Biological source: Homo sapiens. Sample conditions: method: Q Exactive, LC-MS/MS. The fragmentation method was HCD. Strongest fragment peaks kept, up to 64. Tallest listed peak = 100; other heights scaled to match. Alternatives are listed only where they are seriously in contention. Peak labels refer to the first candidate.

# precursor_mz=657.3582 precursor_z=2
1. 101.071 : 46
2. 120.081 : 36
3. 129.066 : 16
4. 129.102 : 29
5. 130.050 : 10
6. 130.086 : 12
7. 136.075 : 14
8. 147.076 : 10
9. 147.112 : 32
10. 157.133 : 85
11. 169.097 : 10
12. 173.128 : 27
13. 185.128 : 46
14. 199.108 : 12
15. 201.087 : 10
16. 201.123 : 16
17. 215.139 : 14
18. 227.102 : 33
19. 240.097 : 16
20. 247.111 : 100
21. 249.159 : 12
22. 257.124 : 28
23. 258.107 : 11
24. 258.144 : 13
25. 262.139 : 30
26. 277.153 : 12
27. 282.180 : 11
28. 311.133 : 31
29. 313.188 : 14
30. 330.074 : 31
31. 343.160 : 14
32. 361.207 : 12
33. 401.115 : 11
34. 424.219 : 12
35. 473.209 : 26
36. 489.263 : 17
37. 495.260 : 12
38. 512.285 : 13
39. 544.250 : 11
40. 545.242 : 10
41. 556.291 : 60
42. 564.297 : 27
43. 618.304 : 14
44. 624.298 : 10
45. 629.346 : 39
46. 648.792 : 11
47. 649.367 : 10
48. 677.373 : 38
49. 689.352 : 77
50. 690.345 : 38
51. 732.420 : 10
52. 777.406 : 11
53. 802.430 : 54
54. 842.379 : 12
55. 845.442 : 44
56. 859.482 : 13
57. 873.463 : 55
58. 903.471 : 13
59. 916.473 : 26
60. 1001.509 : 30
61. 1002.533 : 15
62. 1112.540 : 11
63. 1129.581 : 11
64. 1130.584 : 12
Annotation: y1 (147.112), y2 (262.139), y3 (361.207), y4 (489.263), y5 (618.304), y6 (689.352), y7 (802.430), y8 (873.463), y9 (1001.509), y10 (1129.581), b2 (185.128), b3 (313.188), b5 (512.285), y1-H2O (129.102), y1-NH3 (130.086), y10-NH3 (1112.540), y10-H2O²⁺ (556.291), b4-NH3 (424.219), b5-NH3 (495.260), a2 (157.133), int. QVD (343.160), Imm-Q (101.071), y10+i (1130.584)
Proposed peptides: {"AIQQAIAEQVDK": "99%"}
Elemental formula: C56H96N16O20
Calculated mass: 1312.6987 Da
Mass error: +2.4 ppm
Matched intensity: 45%
Backbone bonds with an ion: 10 of 11
From protein: PALM2-AKAP2 fusion protein (PALM2AKAP2, Q9Y2D5)
Protein positions: 808-819